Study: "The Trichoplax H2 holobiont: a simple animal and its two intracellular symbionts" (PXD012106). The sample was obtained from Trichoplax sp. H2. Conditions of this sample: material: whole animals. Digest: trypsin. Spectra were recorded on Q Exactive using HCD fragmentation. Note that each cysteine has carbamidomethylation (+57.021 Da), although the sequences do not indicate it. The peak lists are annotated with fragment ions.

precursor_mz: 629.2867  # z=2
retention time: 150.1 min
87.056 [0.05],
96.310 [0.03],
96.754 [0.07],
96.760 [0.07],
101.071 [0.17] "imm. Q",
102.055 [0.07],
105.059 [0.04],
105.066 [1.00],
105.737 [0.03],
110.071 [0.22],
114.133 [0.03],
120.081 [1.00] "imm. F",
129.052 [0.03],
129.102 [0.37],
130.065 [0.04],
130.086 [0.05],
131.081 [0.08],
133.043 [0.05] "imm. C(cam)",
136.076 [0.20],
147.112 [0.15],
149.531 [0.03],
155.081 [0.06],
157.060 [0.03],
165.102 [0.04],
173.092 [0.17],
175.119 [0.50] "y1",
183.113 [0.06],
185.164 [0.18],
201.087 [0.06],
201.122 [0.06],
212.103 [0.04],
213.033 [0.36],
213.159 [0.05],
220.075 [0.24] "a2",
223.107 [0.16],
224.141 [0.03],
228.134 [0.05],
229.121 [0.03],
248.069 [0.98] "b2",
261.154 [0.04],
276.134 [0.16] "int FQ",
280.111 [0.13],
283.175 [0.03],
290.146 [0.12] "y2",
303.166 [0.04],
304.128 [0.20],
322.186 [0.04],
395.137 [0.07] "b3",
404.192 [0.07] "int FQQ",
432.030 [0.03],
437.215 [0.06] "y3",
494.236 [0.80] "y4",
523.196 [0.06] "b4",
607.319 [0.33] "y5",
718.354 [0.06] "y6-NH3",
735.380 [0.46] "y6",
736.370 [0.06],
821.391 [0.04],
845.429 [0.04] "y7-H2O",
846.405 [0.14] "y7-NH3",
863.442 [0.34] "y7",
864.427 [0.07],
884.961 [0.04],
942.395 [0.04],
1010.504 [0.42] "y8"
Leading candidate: SCFQQIGFDR
Match probability: 99%
Modifications: only the fixed ones | Chemical formula: C54H80N16O17S | Mass error: -1.6 ppm | Matched intensity: 56% | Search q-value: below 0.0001 | Protein match: Uncharacterized protein (TRIADDRAFT_54884, B3RT95) | Precursor neutral mass: 1256.559 Da | Order taken from the database: S1-C2